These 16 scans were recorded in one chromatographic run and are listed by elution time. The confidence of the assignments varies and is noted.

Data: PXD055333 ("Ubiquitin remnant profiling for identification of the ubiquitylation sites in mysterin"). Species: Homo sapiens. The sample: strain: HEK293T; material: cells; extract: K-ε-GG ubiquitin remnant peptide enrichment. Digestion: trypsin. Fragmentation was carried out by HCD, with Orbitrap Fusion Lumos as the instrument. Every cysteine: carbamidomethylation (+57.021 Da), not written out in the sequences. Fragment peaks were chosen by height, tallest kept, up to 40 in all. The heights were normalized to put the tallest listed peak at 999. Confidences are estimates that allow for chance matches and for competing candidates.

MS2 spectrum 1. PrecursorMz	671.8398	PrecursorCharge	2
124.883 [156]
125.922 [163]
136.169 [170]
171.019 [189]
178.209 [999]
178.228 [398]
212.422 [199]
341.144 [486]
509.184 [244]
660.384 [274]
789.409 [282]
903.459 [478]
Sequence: (-17.03)-QTQVNEATK(+114.04)AR - fairly high, 90%
Assigned peaks: y(5) = 660.384; y(6) +E = 789.409; y(7) +N = 903.459; b(3) +(-17.03)-QTQ = 341.144

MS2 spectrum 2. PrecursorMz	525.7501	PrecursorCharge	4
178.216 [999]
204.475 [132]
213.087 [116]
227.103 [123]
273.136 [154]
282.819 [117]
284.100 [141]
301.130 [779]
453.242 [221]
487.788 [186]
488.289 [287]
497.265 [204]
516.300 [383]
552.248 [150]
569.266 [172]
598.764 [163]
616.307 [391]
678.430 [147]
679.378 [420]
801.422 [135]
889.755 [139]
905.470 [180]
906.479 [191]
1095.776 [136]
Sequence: YHPDK(+114.04)NPDNPEAADKFK - fairly high, 90%
Assigned peaks: y(6) = 679.378; y(8) +PE = 905.470; y(8)^2 = 453.242; y(11)^2 +PDN = 616.307; b(2) +YH = 301.130; a(2) = 273.136; internal-PDK(+114.04)N = 569.266; y(8) 13C = 906.479

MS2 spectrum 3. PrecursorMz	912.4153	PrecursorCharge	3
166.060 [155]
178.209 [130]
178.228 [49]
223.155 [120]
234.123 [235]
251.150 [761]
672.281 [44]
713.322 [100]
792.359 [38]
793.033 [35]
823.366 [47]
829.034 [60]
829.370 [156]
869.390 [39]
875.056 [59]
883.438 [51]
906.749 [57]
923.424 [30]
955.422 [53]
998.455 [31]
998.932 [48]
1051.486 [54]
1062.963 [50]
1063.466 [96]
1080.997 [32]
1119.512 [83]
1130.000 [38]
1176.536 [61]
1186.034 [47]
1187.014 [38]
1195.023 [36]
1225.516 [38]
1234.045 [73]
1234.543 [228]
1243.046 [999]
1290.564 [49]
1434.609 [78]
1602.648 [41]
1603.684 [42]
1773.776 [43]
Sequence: LHPESKDDK(+114.04)HGSYEDAVHSGALND - low, 45%; LHPESK(+114.04)DDKHGSYEDAVHSGALND - low, 45%
Assigned peaks for the first candidate: y(7) = 713.322; y(10) +DAV = 998.455; y(12) +YE = 1290.564; y(14) +GS = 1434.609; y(20)^2 = 1130.000; y(22)^2 +PE = 1243.046; y(22)^3 = 829.034; b(2) +LH = 251.150; b(14)^2 = 869.390; y(22)-18^2 = 1234.045; y(22)-17^2 = 1234.543; a(2) = 223.155; internal-PESKDD = 672.281; y(22)^3 13C = 829.370

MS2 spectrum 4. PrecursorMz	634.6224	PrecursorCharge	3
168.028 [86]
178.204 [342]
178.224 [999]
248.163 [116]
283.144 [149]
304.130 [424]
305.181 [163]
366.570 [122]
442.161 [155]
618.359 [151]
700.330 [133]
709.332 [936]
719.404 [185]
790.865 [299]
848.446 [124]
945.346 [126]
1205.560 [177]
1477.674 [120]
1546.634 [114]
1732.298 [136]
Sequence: SSFYPDGGDQETAK(+114.04)TGK - fairly high, 90%
Assigned peaks: y(3) +TGK = 305.181; y(5) +AK(+114.04) = 618.359; y(6) +T = 719.404; y(7) +E = 848.446; y(11) = 1205.560; y(13)^2 +PD = 709.332; y(14)^2 +Y = 790.865; y(13)-18^2 = 700.330; b(3)-18 = 304.130

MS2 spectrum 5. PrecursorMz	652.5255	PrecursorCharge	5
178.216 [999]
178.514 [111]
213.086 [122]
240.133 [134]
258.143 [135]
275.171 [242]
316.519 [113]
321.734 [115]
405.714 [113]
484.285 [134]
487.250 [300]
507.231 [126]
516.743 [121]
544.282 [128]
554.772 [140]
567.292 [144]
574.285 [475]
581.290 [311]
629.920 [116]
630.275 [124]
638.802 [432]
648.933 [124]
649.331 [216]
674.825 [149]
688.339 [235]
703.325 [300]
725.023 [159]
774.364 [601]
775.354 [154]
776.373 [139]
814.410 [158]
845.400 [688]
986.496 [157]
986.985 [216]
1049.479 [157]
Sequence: KESKEEETSIDVAGKPNEVTK(+114.04)AAESPDQK - fairly high, 90%
Assigned peaks: y(2) +QK = 275.171; y(4) +PD = 487.250; y(5) +S = 574.285; y(6) +E = 703.325; y(7) +A = 774.364; y(8) +A = 845.400; y(9)^2 +K(+114.04) = 544.282; y(14)^2 = 814.410; b(2) +KE = 258.143; b(10)^2 = 581.290; b(11)^2 +D = 638.802; b(12)^2 +V = 688.339; b(18)^2 = 986.496; b(2)-18 = 240.133; b(11)-17^2 = 630.275; p-18^5 = 648.933; internal-PD = 213.086

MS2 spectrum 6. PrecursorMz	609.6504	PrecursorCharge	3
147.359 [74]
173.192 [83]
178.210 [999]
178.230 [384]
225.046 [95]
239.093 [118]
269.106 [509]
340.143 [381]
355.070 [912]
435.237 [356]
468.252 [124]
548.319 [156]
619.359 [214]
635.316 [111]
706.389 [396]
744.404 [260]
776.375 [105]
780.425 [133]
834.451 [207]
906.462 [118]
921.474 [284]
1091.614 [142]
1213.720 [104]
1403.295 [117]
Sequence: MHAPGK(+114.04)GLSQSALPYR - high, 99%
Assigned peaks: y(3) +PYR = 435.237; y(4) +L = 548.319; y(5) +A = 619.359; y(6) +S = 706.389; y(7) +Q = 834.451; y(8) +S = 921.474; y(13)^2 = 744.404; b(2) +MH = 269.106; b(3) +A = 340.143; b(8) = 906.462

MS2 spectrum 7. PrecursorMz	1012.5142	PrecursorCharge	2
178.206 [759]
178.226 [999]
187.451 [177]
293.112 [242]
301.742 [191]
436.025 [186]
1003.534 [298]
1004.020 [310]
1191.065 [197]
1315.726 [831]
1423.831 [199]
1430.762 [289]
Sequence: YESLTDPSKLDSGK(+114.04)ELK - medium, 75%; YESLTDPSK(+114.04)LDSGKELK - very low, 5%; anything else - very low, 20%
Assigned peaks for the first candidate: y(8) = 1003.534; y(11) +PSK = 1315.726; y(12) +D = 1430.762; b(2) +YE = 293.112

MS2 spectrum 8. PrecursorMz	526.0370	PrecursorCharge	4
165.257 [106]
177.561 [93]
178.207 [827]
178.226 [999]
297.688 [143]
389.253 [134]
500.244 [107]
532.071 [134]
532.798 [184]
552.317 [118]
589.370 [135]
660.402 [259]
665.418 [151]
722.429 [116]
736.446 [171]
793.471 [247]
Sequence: LNRLPAAGVGDM(+15.99)VMATVK(+114.04)K - low, 55%; LNRLPAAGVGDMVM(+15.99)ATVK(+114.04)K - very low, 35%
Assigned peaks for the first candidate: y(2) +K(+114.04)K = 389.253; y(4) +TV = 589.370; y(5) +A = 660.402; b(5)^2 = 297.688; b(6) +A = 665.418; b(7) +A = 736.446; b(8) +G = 793.471; b(11)^2 +VGD = 532.798

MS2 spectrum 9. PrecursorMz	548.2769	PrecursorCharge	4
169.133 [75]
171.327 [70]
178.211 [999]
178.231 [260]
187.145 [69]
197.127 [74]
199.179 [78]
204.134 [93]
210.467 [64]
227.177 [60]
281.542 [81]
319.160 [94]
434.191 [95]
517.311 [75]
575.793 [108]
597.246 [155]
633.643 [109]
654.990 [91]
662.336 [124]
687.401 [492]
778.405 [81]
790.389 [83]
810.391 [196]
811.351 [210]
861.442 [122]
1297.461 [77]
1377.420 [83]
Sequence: YGQHPNIITLK(+114.04)DVYDDGK - fairly high, 90%
Assigned peaks: y(2) +GK = 204.134; y(3) +D = 319.160; y(4) +D = 434.191; y(5) +Y = 597.246; y(7) +DV = 811.351; b(7) = 810.391

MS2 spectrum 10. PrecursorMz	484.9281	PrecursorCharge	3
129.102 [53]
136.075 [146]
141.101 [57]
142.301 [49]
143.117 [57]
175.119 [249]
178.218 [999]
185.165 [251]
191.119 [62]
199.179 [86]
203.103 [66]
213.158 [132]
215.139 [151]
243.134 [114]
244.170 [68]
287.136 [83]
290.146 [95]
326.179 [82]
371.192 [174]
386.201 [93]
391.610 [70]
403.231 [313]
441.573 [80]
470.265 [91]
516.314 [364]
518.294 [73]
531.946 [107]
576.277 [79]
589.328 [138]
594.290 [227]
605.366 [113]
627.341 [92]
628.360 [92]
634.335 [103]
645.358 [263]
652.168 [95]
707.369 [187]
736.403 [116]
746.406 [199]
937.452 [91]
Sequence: K(+114.04)TSYLTELIDR - high, 99%
Assigned peaks: y(1) +R = 175.119; y(2) +D = 290.146; y(3) +I = 403.231; y(4) +L = 516.314; y(5) +E = 645.358; y(6) +T = 746.406; b(4) = 594.290; b(5) +L = 707.369; y(3)-17 = 386.201; y(5)-18 = 627.341; b(2)-18 = 326.179; b(4)-18 = 576.277; internal-LT = 215.139; internal-EL = 243.134; immonium Y = 136.075

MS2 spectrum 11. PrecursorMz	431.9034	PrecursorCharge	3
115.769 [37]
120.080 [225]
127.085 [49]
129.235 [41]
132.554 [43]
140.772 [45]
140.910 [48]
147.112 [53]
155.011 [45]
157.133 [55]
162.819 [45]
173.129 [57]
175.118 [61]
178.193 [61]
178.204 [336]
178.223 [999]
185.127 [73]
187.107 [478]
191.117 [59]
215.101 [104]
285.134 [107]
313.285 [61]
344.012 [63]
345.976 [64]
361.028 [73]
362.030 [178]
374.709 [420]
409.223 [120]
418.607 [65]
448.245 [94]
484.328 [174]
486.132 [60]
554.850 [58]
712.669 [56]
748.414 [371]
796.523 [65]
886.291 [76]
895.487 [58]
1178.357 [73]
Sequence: DVIAFPK(+114.04)SFR - high, 99%
Assigned peaks: y(1) +R = 175.118; y(3) +SF = 409.223; y(5) +PK(+114.04) = 748.414; y(5)^2 = 374.709; y(6) +F = 895.487; y(6)^2 = 448.245; b(2) +DV = 215.101; a(2) = 187.107; immonium F = 120.080

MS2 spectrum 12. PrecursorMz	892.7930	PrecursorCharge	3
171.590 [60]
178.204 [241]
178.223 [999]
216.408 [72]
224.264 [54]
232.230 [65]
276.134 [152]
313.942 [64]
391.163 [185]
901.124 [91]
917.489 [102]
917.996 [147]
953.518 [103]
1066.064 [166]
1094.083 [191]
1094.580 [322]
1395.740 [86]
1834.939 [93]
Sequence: FQDVGPQAPVGSVYQK(+114.04)TNAVSEIK - low, 50%; FQDVGPQAPVGSVYQKTNAVSEIK(+114.04) - very low, 10%; anything else - low, 40%
Assigned peaks for the first candidate: y(16)^2 = 917.489; y(20)^2 = 1094.083; b(2) +FQ = 276.134; b(3) +D = 391.163; y(16)^2 13C = 917.996; y(20)^2 13C = 1094.580

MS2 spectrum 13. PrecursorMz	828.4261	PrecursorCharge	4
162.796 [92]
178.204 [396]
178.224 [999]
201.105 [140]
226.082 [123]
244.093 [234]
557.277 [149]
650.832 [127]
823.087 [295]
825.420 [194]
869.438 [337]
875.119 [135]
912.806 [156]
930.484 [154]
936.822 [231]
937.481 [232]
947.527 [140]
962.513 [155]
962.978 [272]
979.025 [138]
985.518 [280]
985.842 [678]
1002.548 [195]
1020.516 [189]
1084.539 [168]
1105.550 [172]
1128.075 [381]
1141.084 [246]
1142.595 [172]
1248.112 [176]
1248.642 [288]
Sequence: ENIFAIQTLK(+114.04)DFQYIDRDGKDQGINVR - low, 60%; ENIFAIQTLKDFQYIDRDGK(+114.04)DQGINVR - very low, 30%
Assigned peaks for the first candidate: y(18)^2 = 1141.084; y(20)^2 +TL = 1248.112; y(21)^3 +Q = 875.119; y(22)^3 +I = 912.806; y(24)^3 +FA = 985.518; b(2) +EN = 244.093; b(17)^2 = 1105.550; b(23)^3 = 937.481; y(10)-17 = 1084.539; b(2)-18 = 226.082; b(5)-18 = 557.277

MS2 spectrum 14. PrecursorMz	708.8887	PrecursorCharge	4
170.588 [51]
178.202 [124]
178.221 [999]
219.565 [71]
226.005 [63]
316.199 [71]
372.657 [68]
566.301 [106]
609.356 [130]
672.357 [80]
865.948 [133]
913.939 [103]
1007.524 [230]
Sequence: VLAEPVPLPADPMELK(+114.04)NLEYRPVK - low, 55%; VLAEPVPLPADPMELKNLEYRPVK(+114.04) - very low, 5%; anything else - low, 40%
Assigned peaks for the first candidate: y(16)^2 = 1007.524; b(6) = 609.356

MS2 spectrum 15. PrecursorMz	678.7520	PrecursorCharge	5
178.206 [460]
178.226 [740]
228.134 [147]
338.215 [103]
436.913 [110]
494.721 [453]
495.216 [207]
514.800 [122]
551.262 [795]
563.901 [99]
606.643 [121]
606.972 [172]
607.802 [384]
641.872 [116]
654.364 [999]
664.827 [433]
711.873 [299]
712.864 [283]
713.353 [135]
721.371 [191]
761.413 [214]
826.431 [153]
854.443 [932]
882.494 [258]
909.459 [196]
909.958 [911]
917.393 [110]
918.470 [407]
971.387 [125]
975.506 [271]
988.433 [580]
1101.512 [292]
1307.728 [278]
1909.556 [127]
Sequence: QTNHCYIAILNIIQGEVDPTQVHK(+114.04)SLQR - fairly high, 90%
Assigned peaks: y(6) = 882.494; y(10) = 1307.728; y(10)^2 = 654.364; y(11)^2 +D = 711.873; y(12)^2 +V = 761.413; y(14)^2 +GE = 854.443; y(15)^2 +Q = 918.470; b(7) = 917.393; b(8) +A = 988.433; b(8)^2 = 494.721; b(9) +I = 1101.512; b(9)^2 = 551.262; b(10)^2 +L = 607.802; b(11)^2 +N = 664.827; b(12)^2 +I = 721.371; y(15)-18^2 = 909.459; y(15)-17^2 = 909.958; b(12)-17^2 = 712.864; b(17)-18^2 = 975.506; internal-LN = 228.134

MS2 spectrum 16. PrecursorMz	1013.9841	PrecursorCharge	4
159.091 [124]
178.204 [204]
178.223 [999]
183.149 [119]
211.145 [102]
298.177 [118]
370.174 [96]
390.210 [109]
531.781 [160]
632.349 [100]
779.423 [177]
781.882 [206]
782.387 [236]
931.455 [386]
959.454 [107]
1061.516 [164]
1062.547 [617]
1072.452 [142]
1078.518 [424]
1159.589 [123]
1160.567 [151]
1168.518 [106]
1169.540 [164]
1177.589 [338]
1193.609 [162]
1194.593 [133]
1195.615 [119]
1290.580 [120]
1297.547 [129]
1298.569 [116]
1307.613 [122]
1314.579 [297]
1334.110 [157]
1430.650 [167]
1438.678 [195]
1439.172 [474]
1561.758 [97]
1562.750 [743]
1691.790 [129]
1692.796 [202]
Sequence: IGYNPDTVAFVPISGWNGDNMLEPSANMPWFK(+114.04)GWK - fairly high, 90%
Assigned peaks: y(3) +GWK = 390.210; y(4) +K(+114.04) = 632.349; y(5) +F = 779.423; y(7) +PW = 1062.547; y(7)^2 = 531.781; y(8) +M = 1193.609; y(9) +N = 1307.613; y(12) +PSA = 1562.750; y(12)^2 = 781.882; y(13) +E = 1691.790; y(19)^2 = 1168.518; y(24)^2 = 1438.678; y(24)^3 = 959.454; y(26)^2 +FV = 1561.758; b(9) = 931.455; b(10) +F = 1078.518; b(11) +V = 1177.589; b(11)-18 = 1159.589; b(11)-17 = 1160.567; internal-PI-28 = 183.149; internal-PI = 211.145; internal-PIS = 298.177; internal-PSAN = 370.174; immonium W = 159.091; y(12)^2 13C = 782.387; y(24)^2 13C = 1439.172; y(13) 13C = 1692.796